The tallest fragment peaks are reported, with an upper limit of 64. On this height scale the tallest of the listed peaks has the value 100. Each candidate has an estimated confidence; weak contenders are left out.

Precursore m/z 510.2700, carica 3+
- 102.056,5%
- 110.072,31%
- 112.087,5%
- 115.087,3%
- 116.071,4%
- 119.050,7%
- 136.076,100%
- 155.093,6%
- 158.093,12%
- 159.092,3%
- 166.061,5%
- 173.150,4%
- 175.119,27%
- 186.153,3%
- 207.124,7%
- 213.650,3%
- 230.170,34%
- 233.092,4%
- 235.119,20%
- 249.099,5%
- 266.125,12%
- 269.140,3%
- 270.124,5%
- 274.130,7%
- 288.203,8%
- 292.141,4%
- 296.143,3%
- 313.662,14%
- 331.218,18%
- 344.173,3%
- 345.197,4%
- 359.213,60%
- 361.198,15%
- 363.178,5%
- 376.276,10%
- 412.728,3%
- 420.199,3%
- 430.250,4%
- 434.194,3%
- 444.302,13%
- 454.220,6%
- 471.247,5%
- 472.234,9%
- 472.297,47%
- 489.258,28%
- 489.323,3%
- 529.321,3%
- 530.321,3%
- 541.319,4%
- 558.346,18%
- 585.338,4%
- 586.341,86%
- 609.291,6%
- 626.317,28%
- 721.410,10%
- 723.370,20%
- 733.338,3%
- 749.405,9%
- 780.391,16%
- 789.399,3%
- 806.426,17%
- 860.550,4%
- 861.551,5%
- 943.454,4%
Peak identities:
y1 +R: 175.12
y2 +W: 361.20
y3 +Q: 489.26
y4 +H: 626.32
y4²⁺: 313.66
y5 +P: 723.37
y6 +G: 780.39
y7 +Y: 943.45
y7²⁺: 472.23
b1 +(+229.16)-E: 359.21
b2 +L: 472.30
b3 +N: 586.34
b4 +Y: 749.41
b5 +G: 806.43
y1-NH3: 158.09
y2-NH3: 344.17
y3-H2O: 471.25
y4-NH3: 609.29
b5-NH3: 789.40
a1: 331.22
a2: 444.30
a3: 558.35
a4: 721.41
PH-CO internal: 207.12
PH internal: 235.12
HQ internal: 266.13
GPH internal: 292.14
PHQ internal: 363.18
GPHQ internal: 420.20
immonium E: 102.06
immonium H: 110.07
immonium R-NH3: 112.09
immonium Y: 136.08
immonium W: 159.09
tag ion: 230.17
Candidate: (+229.16)-ELNYGPHQWR
Probability: 99%
Elemental formula: C67[13C]4H102N19[15N]O18; Cleavages seen: 9 of 9; Stretches of unproven order: none

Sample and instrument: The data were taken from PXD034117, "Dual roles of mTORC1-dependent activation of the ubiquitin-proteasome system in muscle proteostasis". The sample is from Mus musculus. Sample details: material: skeletal muscle. Digestion was done with trypsin. Spectrometer: Q Exactive HF.